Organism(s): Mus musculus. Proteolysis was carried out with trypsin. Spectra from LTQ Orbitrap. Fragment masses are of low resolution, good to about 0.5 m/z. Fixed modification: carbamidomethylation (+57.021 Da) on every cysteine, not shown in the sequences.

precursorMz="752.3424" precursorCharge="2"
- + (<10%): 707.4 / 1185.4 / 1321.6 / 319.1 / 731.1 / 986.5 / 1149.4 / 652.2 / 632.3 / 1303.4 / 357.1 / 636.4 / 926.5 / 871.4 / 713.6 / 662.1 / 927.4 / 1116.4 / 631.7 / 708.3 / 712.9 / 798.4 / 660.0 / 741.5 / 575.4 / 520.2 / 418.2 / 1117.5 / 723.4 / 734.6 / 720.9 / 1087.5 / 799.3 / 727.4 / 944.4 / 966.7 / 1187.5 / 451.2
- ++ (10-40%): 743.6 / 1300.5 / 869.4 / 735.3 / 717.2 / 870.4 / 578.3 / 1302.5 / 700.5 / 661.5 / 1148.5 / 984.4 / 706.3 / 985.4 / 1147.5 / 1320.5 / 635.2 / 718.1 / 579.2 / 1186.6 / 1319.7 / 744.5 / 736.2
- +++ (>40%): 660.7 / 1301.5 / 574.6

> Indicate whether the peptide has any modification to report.
No, nothing to report.

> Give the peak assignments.
y3 +DGK 319.1 | y4 +V 418.2 | y5 +C 578.3 | y6 +K 706.3 | y7 +Y 869.4 | y8 +D 984.4 | y9 +Y 1147.5 | y9 2+ 574.6 | y10 2+ +D 631.7 | y11 +G 1319.7 | y11 2+ 660.7 | b4 357.1 | b5 +Y 520.2 | b6 +D 635.2 | b7 +Y 798.4 | b8 +K 926.5 | b10 +CV 1185.4 | b11 +D 1300.5 | y11-H2O 1301.5 | parent-H2O 2+ 743.6 | b6 13C 636.4 | y6 13C 707.4

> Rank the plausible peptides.
1) ALGDYDYKCVDGK | very high

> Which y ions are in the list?
y3, y4, y5, y6, y7, y8, y9, y10 and y11.

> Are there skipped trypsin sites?
Missed sites: 1, after K8.

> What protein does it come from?
Protein phosphatase 1B (Ppm1b, P36993), residues 201 to 213.